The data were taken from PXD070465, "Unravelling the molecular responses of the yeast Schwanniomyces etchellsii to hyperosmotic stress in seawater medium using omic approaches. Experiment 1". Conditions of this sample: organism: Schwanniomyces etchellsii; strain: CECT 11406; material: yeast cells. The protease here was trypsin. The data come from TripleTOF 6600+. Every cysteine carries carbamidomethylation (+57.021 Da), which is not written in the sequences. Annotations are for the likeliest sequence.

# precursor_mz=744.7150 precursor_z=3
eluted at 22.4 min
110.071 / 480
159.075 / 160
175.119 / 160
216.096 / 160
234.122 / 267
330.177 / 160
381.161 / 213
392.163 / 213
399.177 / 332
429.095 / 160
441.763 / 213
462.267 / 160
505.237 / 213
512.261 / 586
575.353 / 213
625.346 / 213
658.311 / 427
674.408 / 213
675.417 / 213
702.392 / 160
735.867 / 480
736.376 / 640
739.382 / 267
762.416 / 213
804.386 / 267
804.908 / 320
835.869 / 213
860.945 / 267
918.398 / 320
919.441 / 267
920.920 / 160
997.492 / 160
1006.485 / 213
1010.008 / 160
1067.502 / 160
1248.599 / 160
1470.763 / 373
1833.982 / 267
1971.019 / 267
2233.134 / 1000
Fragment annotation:
mz,ion
175.119,y1 +R
462.267,y4 +SSL
575.353,y5 +L
674.408,y6 +V
441.763,y8^2+ +HA
735.867,y14^2+
860.945,y16^2+ +IH
1833.982,y17 +L
1971.019,y18 +H
399.177,b3 +NFH
512.261,b4 +L
625.346,b5 +I
762.416,b6 +H
381.161,b3-H2O
234.122,a2
159.075,internal SA
110.071,Imm-H
Best hit: NFHLIHPSASMDHAVLSSLR (confidence 99%)
Molecular formula: C98H154N30O28S | Calculated mass: 2231.1270 Da | Mass error: -1.7 ppm | Backbone bonds with an ion: 10 of 19 | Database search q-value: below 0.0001 | Observed mass: 2231.123 Da